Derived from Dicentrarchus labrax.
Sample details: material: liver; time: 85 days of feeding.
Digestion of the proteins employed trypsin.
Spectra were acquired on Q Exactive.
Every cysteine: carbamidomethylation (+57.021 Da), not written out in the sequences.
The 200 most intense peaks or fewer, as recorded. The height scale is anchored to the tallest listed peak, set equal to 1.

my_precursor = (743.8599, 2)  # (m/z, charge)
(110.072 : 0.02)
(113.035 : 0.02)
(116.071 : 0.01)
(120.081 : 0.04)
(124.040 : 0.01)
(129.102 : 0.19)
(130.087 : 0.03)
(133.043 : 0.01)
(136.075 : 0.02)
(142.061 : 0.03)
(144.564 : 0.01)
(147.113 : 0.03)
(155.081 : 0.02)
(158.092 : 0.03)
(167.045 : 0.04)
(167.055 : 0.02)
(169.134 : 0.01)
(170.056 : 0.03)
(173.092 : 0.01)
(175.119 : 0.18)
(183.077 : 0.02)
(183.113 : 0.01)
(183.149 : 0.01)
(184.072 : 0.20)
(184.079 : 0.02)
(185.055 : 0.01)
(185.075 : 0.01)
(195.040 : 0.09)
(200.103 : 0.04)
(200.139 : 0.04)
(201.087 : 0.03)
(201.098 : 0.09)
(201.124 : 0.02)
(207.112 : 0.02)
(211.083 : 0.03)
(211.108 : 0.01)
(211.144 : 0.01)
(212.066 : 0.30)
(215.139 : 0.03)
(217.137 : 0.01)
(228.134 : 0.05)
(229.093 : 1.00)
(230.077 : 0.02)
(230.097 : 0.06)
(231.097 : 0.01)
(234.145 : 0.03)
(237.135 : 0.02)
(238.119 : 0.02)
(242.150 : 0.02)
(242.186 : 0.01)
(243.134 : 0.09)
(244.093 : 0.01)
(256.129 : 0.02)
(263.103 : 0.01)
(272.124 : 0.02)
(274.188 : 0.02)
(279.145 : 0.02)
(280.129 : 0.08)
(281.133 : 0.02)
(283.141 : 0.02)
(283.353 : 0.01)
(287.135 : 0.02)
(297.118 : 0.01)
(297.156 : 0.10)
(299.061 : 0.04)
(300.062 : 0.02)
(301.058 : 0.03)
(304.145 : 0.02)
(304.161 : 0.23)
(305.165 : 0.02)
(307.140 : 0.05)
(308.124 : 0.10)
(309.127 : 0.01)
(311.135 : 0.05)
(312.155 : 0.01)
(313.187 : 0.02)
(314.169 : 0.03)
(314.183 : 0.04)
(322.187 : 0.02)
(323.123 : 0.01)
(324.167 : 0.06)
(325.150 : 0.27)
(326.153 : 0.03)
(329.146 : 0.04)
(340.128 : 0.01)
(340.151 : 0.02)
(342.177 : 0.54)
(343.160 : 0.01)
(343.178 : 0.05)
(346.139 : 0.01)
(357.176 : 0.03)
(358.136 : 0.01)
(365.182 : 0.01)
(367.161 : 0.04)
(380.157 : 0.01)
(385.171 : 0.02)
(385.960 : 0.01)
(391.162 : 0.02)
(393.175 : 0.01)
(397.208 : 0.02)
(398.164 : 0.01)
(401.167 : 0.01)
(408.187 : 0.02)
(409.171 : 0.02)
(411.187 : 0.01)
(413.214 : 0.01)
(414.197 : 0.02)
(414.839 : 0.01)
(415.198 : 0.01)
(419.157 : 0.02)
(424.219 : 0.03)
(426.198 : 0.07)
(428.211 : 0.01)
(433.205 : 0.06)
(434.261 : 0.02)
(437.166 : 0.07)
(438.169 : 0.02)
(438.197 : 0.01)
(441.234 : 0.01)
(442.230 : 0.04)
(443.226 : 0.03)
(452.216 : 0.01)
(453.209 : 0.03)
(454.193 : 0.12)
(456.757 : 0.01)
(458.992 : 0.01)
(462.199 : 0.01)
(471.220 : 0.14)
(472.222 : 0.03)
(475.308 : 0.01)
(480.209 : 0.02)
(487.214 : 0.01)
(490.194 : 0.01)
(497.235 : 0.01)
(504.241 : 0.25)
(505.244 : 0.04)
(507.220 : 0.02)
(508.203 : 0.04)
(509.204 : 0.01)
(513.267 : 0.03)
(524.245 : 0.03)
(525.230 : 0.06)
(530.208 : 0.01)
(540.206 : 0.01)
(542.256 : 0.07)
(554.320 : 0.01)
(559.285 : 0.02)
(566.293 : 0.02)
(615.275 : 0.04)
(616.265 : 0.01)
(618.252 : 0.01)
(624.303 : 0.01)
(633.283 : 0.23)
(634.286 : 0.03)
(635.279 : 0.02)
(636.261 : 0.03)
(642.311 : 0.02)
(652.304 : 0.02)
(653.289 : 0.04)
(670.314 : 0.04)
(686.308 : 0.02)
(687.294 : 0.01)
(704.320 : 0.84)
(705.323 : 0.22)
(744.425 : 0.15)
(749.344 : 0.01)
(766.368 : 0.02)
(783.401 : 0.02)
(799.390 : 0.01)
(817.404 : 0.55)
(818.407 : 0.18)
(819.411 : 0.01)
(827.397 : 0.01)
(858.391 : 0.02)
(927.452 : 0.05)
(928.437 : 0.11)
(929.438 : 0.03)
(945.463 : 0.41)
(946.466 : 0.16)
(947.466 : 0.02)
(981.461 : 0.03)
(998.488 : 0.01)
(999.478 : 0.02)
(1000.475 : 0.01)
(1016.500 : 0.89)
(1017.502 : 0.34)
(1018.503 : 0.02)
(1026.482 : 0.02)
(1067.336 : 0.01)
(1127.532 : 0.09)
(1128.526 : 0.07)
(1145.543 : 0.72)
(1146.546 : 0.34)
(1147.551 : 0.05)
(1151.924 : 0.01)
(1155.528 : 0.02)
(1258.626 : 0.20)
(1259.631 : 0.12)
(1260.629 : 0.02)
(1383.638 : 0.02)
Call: NNLEAQIAEAEER
Reliability: 0.99
PTMs: none
Monoisotopic mass: 1485.7059 Da
Precursor mass error: -0.5 ppm
Bonds covered: 11 of 12
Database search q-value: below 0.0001
Peak labels: 158.092 (y1-NH3); 173.092 (int(EA-CO)); 175.119 (y1); 183.077 (int(EA-H2O)); 200.103 (int(AQ)); 200.139 (int(NL-CO)); 201.087 (int(EA)); 201.098 (a2); 211.083 (b2-H2O); 212.066 (b2-NH3); 215.139 (int(LE-CO)); 228.134 (int(NL)); 229.093 (b2); 230.097 (b2 13C); 242.150 (int(QI)); 243.134 (int(LE)); 272.124 (int(AEA)); 287.135 (y2-NH3); 304.161 (y2); 305.165 (y2 13C); 311.135 (int(EAQ-H2O)); 313.187 (int(AQI)); 314.169 (int(LEA)); 314.183 (a3); 324.167 (b3-H2O); 325.150 (b3-NH3); 326.153 (b3-NH3 13C); 329.146 (int(EAQ)); 342.177 (b3); 343.178 (b3 13C); 357.176 (int(NLE)); 401.167 (int(AEAE)); 428.211 (int(NLEA)); 433.205 (y3); 442.230 (int(LEAQ)); 443.226 (a4); 453.209 (b4-H2O); 454.193 (b4-NH3); 471.220 (b4); 472.222 (b4 13C); 487.214 (y4-NH3); 504.241 (y4); 505.244 (y4 13C); 524.245 (b5-H2O); 525.230 (b5-NH3); 542.256 (b5); 615.275 (y5-H2O); 633.283 (y5); 634.286 (y5 13C); 652.304 (b6-H2O); 653.289 (b6-NH3); 670.314 (b6); 686.308 (y6-H2O); 687.294 (y6-NH3); 704.320 (y6); 705.323 (y6 13C); 766.368 (b7-NH3); 783.401 (b7); 799.390 (y7-H2O); 817.404 (y7); 818.407 (y7 13C); 819.411 (y7 13C2); 927.452 (y8-H2O); 928.437 (y8-NH3); 929.438 (y8-NH3 13C); 945.463 (y8); 946.466 (y8 13C); 947.466 (y8 13C2); 998.488 (y9-H2O); 999.478 (y9-NH3); 1000.475 (y9-NH3 13C); 1016.500 (y9); 1017.502 (y9 13C); 1018.503 (y9 13C2); 1127.532 (y10-H2O); 1128.526 (y10-H2O 13C); 1145.543 (y10); 1146.546 (y10 13C); 1147.551 (y10 13C2); 1258.626 (y11); 1259.631 (y11 13C); 1260.629 (y11 13C2)